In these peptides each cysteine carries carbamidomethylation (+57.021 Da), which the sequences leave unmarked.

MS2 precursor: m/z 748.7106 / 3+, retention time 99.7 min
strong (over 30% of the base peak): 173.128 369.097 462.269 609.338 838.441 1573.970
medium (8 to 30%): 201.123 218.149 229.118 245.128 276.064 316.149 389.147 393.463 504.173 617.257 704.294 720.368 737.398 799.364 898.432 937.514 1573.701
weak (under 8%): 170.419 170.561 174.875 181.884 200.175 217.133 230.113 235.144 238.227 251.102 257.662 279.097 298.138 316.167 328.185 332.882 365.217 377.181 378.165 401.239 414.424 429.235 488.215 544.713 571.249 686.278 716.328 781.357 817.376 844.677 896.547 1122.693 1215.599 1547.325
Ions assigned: 218.149 -> y2 +AK, 365.217 -> y3 +F, 462.269 -> y4 +P, 609.338 -> y5 +F, 737.398 -> y6 +Q, 838.441 -> y7 +T, 937.514 -> y8 +V, 1215.599 -> y10 +DY, 201.123 -> b2 +TV, 316.149 -> b3 +D, 429.235 -> b4 +I, 704.294 -> b6 +CD, 817.376 -> b7 +L, 720.368 -> y6-NH3, 298.138 -> b3-H2O, 571.249 -> b5-H2O, 686.278 -> b6-H2O, 799.364 -> b7-H2O, 898.432 -> b8-H2O, 173.128 -> a2, 401.239 -> a4, 217.133 -> int. FP-CO, 229.118 -> int. DI, 230.113 -> int. TQ, 245.128 -> int. FP, 251.102 -> int. DY-CO, 276.064 -> int. CD, 279.097 -> int. DY, 316.167 -> int. PFA, 328.185 -> int. VDI, 377.181 -> int. TQF, 378.165 -> int. DYV, 389.147 -> int. DIC, 488.215 -> int. VDIC, 504.173 -> int. DICD
Candidates:
#1 TVDICDLVLDYVTQFPFAK: 99%
Theoretical neutral mass: 2243.1184 Da
Precursor error: -3.8 ppm
Share of listed intensity explained: 73%
From protein: Uncharacterized protein (A0A5K4FAK2)
Location: 40-58
Neutral mass: 2243.110 Da

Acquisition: The sample comes from Schistosoma mansoni. Sample conditions: material: esophageal fragment of adult worm; time: adult, 45 days after mouse infection. The proteins had been digested by trypsin. Acquired on Q Exactive HF.